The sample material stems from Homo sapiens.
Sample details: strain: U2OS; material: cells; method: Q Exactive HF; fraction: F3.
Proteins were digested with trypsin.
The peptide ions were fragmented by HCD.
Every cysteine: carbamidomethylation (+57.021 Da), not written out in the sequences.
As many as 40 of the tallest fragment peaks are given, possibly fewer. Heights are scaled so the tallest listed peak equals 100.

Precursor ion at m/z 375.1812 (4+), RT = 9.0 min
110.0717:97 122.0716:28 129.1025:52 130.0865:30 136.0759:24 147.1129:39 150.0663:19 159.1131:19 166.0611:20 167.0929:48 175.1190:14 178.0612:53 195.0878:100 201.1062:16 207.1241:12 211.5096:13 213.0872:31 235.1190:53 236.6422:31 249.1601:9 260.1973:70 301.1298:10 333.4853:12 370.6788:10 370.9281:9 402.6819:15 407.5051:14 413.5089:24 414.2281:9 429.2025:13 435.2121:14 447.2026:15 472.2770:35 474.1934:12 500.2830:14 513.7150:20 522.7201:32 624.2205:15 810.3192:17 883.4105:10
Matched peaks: {"b2": 195.0878, "immonium H": 110.0717, "y2": 260.1973, "int. HP": 235.1190, "y1-H2O": 129.1025, "a2": 167.0929, "y1": 147.1129, "y4": 472.2770, "int. PD": 213.0872, "y4++": 236.6422, "y1-NH3": 130.0865, "b11+++": 413.5089, "b9++": 513.7150, "y11+++": 435.2121, "b4": 429.2025, "int. HP-CO": 207.1241, "precursor-H2O++++": 370.6788, "y7": 883.4105, "precursor-NH3++++": 370.9281}
Peptide call: GHPHSVCNHPDLK
Chance of being right: 99%
Modified residues: only the fixed ones; Elemental formula: C63H96N22O19S; Monoisotopic mass: 1496.6943 Da; Protein: Protein ZNF365 (ZNF365, Q70YC5); Location: 324-336; Species: Homo sapiens; Stretches of unproven order: G1-H2, P3-H4, S5-V6, C7-H9, P10-D11